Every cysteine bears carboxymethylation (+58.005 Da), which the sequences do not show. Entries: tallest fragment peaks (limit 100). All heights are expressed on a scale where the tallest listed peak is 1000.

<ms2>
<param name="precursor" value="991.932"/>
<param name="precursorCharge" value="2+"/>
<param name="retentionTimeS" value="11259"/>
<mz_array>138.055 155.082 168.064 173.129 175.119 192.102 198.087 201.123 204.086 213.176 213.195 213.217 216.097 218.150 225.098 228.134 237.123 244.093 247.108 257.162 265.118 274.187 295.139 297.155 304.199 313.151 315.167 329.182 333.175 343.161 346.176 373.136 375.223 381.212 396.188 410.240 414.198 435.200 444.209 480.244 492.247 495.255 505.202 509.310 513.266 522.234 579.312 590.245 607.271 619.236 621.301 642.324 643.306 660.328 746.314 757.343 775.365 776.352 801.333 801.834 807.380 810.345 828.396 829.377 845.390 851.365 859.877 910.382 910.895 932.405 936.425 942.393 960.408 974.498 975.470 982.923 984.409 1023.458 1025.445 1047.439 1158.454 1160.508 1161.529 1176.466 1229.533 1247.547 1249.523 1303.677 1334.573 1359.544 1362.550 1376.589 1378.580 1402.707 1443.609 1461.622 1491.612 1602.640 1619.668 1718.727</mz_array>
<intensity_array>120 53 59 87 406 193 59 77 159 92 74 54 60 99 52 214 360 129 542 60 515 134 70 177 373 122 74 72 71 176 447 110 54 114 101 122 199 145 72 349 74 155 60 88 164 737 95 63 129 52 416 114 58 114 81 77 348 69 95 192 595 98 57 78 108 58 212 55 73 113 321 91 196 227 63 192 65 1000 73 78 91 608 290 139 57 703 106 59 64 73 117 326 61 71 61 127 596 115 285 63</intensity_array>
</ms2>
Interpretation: YTVQDESHSEWVSCVR [firm]
Modifications: only the fixed ones
Share of listed intensity explained: 68%
Bonds covered: 15 of 15
Measured neutral mass: 1981.849 Da
Fragment annotation:
175.119 y1
274.187 y2
435.200 y3
522.234 y4
621.301 y5
807.380 y6
936.425 y7
1023.458 y8
1160.508 y9
1247.547 y10
1376.589 y11
1491.612 y12
746.314 y12++
1619.668 y13
810.345 y13++
1718.727 y14
859.877 y14++
910.382 y15++
265.118 b2
492.247 b4
607.271 b5
960.408 b8
1047.439 b9
1176.466 b10
1362.550 b11
1461.622 b12
257.162 y2-NH3
505.202 y4-NH3
1229.533 y10-H2O
1359.544 y11-NH3
1602.640 y13-NH3
801.333 y13-H2O++
801.834 y13-NH3++
851.365 y14-NH3++
247.108 b2-H2O
346.176 b3-H2O
590.245 b5-NH3
942.393 b8-H2O
1158.454 b10-H2O
1443.609 b12-H2O
237.123 a2
932.405 a8
982.923 p-H2O++
173.129 int. TV-CO
201.123 int. TV
216.097 int. QD-CO
225.098 int. SH
228.134 int. VQ
244.093 int. QD
329.182 int. TVQ
343.161 int. VQD
373.136 int. QDE
444.209 int. TVQD

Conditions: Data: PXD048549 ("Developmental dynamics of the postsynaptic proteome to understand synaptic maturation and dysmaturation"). The study's record names Callithrix jacchus and Mus musculus. Postsynaptic density purified by differential and sucrose gradient centrifugation; reduction, carboxymethylation, desalting, trypsin digestion; nano-LC C18 250 min gradient on Q Exactive HF-X, positive mode, top-10 data-dependent acquisition, label-free quantification. Sample details: health: normal; time: adult; extract: postsynaptic density fraction. Enzyme used for proteolysis: trypsin. Spectra were acquired by HCD fragmentation; the instrument was Q Exactive HF-X.